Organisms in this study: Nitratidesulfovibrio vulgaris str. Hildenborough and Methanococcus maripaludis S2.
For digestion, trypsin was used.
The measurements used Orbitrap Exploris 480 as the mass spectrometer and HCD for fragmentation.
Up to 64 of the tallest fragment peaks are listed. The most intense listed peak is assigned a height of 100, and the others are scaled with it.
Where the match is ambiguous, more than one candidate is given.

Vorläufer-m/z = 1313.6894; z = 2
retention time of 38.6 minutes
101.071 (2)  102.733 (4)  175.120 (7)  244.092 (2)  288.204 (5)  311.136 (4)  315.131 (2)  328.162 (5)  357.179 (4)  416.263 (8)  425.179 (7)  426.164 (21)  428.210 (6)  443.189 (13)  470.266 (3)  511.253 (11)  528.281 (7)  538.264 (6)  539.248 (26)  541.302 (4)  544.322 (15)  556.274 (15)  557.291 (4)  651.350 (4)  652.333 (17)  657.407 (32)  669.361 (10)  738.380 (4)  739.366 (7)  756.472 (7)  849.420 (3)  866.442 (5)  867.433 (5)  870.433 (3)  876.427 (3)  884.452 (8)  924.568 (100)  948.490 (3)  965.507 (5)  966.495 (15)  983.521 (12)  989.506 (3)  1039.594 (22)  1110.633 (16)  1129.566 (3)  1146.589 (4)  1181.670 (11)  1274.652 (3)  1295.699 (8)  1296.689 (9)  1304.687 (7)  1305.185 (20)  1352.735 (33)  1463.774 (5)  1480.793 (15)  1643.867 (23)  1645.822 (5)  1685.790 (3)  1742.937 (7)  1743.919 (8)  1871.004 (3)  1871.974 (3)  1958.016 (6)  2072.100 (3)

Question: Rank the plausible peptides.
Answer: QAQDILSQVYQGNAADPAVLQQLR
Confidence: 99%

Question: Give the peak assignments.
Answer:
101.071: a1
175.120: y1
244.092: int(QD)
288.204: y2
311.136: b3-NH3
315.131: int(AQD)
328.162: b3
357.179: int(QDI)
416.263: y3
425.179: b4-H2O
426.164: b4-NH3
443.189: b4
470.266: int(QDIL)
528.281: a5
538.264: b5-H2O
539.248: b5-NH3
544.322: y4
556.274: b5
651.350: b6-H2O
652.333: b6-NH3
657.407: y5
669.361: b6
738.380: b7-H2O
739.366: b7-NH3
756.472: y6
866.442: b8-H2O
884.452: b8
924.568: y8
965.507: b9-H2O
966.495: b9-NH3
983.521: b9
1039.594: y9
1110.633: y10
1129.566: b10-NH3
1146.589: b10
1181.670: y11
1274.652: b11
1304.687: p-H2O^2
1305.185: p-NH3^2
1352.735: y13
1463.774: y14-NH3
1480.793: y14
1643.867: y15
1685.790: b16-NH3
1742.937: y16
1958.016: y18

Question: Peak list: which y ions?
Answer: y1, y2, y3, y4, y5, y6, y8, y9, y10, y11, y13, y14, y15, y16 and y18.

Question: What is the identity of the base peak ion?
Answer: The identity of the m/z 924.568 peak is y8: the last 8 residues (PAVLQQLR), charge 1+.

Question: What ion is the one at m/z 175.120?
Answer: m/z 175.120 is labelled y1, which refers to the last residue (R), charge 1+.

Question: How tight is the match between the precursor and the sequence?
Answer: By calculation the m/z is 1313.6828, which means an error of +5.0 ppm.